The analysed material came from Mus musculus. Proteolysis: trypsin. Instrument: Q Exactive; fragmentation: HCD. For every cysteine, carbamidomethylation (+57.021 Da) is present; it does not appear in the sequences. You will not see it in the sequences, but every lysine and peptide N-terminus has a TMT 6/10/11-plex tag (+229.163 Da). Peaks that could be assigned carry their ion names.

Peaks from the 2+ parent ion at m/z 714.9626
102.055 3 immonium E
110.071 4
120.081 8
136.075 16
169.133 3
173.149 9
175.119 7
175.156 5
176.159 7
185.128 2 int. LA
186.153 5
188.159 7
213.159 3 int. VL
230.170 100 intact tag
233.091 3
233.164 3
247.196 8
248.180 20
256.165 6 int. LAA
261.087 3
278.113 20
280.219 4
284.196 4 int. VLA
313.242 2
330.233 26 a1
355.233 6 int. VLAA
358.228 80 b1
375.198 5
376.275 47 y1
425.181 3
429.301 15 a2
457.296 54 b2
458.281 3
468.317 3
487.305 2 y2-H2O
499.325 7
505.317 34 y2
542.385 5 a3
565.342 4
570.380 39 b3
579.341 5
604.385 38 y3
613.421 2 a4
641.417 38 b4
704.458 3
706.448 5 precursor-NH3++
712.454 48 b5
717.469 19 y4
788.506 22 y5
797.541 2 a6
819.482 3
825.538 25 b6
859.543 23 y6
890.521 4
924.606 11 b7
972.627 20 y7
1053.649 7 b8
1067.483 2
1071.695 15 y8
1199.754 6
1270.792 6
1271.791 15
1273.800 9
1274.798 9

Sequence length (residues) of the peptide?
Its length is 9 residues.

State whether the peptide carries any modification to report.
No modification to report.

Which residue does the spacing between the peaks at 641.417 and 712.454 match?
For a gap of 71.037, the match is alanine (A), with residue mass 71.037.

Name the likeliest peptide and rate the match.
QVLAAIVEK (0.99)